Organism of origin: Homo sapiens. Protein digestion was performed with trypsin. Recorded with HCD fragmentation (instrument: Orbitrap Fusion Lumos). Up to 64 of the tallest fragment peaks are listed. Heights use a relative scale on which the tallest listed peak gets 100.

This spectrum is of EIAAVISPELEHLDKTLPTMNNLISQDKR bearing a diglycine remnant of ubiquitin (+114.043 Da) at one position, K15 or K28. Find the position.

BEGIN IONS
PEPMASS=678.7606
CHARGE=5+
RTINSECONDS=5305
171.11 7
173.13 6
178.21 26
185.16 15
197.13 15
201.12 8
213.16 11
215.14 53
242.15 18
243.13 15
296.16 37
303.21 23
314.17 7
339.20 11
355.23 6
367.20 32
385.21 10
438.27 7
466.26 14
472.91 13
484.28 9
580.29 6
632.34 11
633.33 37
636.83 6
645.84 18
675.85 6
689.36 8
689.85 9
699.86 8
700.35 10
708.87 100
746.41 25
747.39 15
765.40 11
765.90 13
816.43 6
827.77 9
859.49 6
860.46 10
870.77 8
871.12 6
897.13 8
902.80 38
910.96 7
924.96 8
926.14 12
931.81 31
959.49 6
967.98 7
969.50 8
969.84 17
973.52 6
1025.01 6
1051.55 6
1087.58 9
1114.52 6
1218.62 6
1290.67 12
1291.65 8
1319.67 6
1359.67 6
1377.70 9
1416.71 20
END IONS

The evidence from y5 at 633.33, y12 2+ at 708.87 and y6 at 746.41 fits K15 and not K28. Answer: K15 (EIAAVISPELEHLDK[+114.0429]TLPTMNNLISQDKR).

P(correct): 99%
Labelled peaks:
  171.11 int(AV)
  173.13 int(IS-CO)
  185.16 int(VI-CO)
  201.12 int(IS)
  213.16 int(VI)
  215.14 a2
  242.15 int(AAV)
  243.13 b2
  296.16 b3-H2O
  303.21 y2
  314.17 b3
  355.23 int(IAAV)
  367.20 b4-H2O
  385.21 b4
  466.26 b5-H2O
  472.91 y12 3+
  484.28 b5
  633.33 y5
  699.86 y12-H2O 2+
  700.35 y12-NH3 2+
  708.87 y12 2+
  746.41 y6
  765.40 y13 2+
  765.90 y13 2+ isotope
  859.49 y7
  902.80 y22 3+
  931.81 y23 3+
  969.50 y24 3+
  969.84 y24 3+ isotope
  1087.58 y9
  1218.62 y10
  1319.67 y11
  1416.71 y12